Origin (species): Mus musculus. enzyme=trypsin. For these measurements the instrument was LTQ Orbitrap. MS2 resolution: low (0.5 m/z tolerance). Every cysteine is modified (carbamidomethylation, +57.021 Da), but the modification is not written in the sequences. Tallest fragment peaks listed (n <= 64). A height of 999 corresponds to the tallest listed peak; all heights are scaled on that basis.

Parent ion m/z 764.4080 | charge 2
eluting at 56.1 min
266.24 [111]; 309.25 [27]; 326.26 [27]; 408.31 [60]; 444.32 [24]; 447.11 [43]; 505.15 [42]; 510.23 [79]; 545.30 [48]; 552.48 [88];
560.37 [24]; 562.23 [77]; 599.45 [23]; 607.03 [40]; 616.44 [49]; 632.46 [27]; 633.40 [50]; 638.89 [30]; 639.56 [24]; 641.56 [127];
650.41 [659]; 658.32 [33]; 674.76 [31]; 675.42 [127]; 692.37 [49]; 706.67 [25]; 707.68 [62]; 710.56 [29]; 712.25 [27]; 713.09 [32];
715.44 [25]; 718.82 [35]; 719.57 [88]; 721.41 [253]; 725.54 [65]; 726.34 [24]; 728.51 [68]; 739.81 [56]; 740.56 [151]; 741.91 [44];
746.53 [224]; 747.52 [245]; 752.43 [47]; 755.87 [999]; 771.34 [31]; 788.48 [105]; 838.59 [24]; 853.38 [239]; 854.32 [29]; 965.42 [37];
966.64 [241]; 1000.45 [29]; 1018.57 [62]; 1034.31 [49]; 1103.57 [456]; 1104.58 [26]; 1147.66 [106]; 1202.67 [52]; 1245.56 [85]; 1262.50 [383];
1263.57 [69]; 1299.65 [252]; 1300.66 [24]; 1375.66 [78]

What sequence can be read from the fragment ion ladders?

With a charge of 2+, the precursor at m/z 764.4080 amounts to 1526.801 Da as a neutral molecule.

y fragments, read from the C-terminus, starting with one water and one proton (19.018):
y2 266.24: +247.22 = a gap (could be C(+57.02) + S, in either order)
y4 510.23: +243.99 = a gap (could be D + E, or F + P, or L/I + M, or M(+15.99) + P, in either order)
y6 740.56: +230.33 = a gap (could be D + D, or E + T, or M + V, in either order)
y7 853.38: +112.82 = L/I
y8 966.64: +113.26 = L/I
y9 1103.57: +136.93 = H
y10 1202.67: +99.10 = V
y11 1299.65: +96.98 = P
From: last y ion; to: whole peptide (MH+); difference: 228.16 = a gap (could be D + L/I, or E + V, or M + P, or N + N, in either order)

b series | from N-terminus | start H+ (1.007):
b(n) 326.26: +325.25 = a gap (residues unknown)
b(n) 562.23: +235.97 = a gap (could be H + V, in either order)
b(n) 675.42: +113.19 = L/I
b(n) 788.48: +113.06 = L/I
b(n) 1018.57: +230.09 = a gap (could be D + D, or E + T, or M + V, in either order)
b(n) 1147.66: +129.09 = E
b(n) 1262.50: +114.84 = D
b(n) 1375.66: +113.16 = L/I
Going from the last b ion to the whole peptide (MH+ minus water): 134.14 = a gap (residues unknown)

Together the steps give <228.16>PVHLL<230.09>EDL<134.14>, with each open stretch written as its mass. L stands for leucine or isoleucine, which have the same mass.

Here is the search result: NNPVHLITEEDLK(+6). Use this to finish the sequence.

228.16 = NN (calculated 228.086)
230.09 = TE (calculated 230.090)
134.14 = K(+6) (calculated 134.115)
The peptide's calculated mass is 1526.804 Da.

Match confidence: very strong
Assignments: {"y2": 266.24, "b3-NH3": 309.25, "b3": 326.26, "b4-NH3": 408.31, "y4": 510.23, "b5-NH3": 545.30, "y9^2": 552.48, "b5": 562.23, "y11-H2O^2": 641.56, "y11^2": 650.41, "b6-NH3": 658.32, "b6": 675.42, "y6": 740.56, "precursor-H2O^2": 755.87, "b7-NH3": 771.34, "b7": 788.48, "y7": 853.38, "y7 isotope": 854.32, "y8": 966.64, "b9-H2O": 1000.45, "b9": 1018.57, "y9": 1103.57, "y9 isotope": 1104.58, "b10": 1147.66, "y10": 1202.67, "b11-NH3": 1245.56, "b11": 1262.50, "b11 isotope": 1263.57, "y11": 1299.65, "y11 isotope": 1300.66, "b12": 1375.66}